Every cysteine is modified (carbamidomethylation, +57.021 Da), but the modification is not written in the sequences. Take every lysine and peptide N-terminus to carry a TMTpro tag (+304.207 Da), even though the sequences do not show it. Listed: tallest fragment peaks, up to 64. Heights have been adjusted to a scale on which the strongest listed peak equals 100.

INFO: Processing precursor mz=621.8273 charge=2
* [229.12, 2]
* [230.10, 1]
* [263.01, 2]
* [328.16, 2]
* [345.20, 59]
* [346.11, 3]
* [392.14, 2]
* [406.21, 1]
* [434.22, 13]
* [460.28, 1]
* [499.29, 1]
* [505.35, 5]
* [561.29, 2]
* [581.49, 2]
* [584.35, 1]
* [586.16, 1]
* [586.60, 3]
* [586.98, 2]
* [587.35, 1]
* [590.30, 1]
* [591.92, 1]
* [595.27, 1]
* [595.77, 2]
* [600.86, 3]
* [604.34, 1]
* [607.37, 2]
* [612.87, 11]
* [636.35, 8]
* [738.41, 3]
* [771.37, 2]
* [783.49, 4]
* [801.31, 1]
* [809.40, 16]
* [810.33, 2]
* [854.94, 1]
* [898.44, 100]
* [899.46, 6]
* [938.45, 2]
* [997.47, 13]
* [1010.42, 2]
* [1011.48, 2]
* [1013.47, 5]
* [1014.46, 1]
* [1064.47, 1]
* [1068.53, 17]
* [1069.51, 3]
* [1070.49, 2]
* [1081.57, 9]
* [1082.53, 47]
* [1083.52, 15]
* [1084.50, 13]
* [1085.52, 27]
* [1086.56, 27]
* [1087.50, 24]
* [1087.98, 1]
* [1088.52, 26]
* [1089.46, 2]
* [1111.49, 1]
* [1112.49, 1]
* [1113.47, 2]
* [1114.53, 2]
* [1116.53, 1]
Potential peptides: {"EAMFDVAR": "almost certain, 99%"}
Modified residues: only the fixed ones
Precursor mass error: +0.1 ppm
Matched intensity: 51%
Cleavages seen: 7 of 7
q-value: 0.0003
From protein: Alpha-glucosidase/glycosyl hydrolase (KY5_0699, A0A291Q2K4)
Residues: 185-192
Residues the ladder does not order: none
Fragment matches: 898.44 -> b5, 345.20 -> y3, 1068.53 -> b7, 809.40 -> y7, 434.22 -> b1, 997.47 -> b6, 612.87 -> parent-H2O++, 636.35 -> b3, 899.46 -> b5 iso1, 505.35 -> b2, 783.49 -> b4, 738.41 -> y6, 1069.51 -> b7 iso1, 229.12 -> y2-NH3, 810.33 -> y7 iso1

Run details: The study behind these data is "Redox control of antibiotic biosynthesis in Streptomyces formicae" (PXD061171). Taxon: Streptomyces formicae. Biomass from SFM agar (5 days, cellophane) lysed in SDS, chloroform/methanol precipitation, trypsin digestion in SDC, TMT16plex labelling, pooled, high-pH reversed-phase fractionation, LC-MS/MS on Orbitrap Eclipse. Sample conditions: material: whole-cell biomass; medium: SFM agar; time: 5 days growth. The digest was prepared with trypsin. Fragmentation by CID; spectra measured on Orbitrap Eclipse. MS2 resolution: low (0.5 m/z tolerance).